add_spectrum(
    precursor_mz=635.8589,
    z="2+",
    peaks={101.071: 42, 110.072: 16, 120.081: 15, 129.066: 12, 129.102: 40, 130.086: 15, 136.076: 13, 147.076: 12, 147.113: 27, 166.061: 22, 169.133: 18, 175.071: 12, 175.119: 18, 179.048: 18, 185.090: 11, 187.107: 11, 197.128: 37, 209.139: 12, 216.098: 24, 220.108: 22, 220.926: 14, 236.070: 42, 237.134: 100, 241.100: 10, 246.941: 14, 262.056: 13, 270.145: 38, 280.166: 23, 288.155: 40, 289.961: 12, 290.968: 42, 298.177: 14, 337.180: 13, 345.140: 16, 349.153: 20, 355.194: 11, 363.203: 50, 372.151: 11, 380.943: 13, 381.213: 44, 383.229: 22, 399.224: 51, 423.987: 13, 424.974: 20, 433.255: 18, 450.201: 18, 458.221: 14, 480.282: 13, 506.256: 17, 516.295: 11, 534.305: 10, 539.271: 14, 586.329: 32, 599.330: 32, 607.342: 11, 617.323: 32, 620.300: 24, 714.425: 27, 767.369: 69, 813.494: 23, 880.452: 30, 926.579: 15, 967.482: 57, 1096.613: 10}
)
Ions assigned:
y1: 147.113
y7: 714.425
y8: 813.494
y9: 926.579
b3: 216.098
b4: 345.140
b5: 458.221
y1-H2O: 129.102
y1-NH3: 130.086
Possible peptides:
1) SGAELVRPGASVK: 0.90
Modified residues: none
Precursor mass error: -0.7 ppm
Explained intensity: 13%
Backbone bonds with an ion: 5 of 12
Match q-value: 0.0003
Precursor neutral mass: 1269.703 Da
Residues whose order the peaks leave open: S1-A3, R7-V12

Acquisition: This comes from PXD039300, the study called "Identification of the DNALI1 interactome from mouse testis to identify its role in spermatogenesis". The sample derives from Mus musculus. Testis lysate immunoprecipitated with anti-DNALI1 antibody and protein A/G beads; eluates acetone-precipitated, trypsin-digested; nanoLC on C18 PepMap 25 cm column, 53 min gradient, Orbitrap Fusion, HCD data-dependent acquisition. The sample: material: testis; genotype: wild type; treatment: anti-DNALI1 immunoprecipitation; extract: anti-DNALI1 immunoprecipitate; method: Orbitrap Fusion HCD DDA. For digestion, trypsin was used. Charge deconvolution was applied to those fragments whose charge was readable.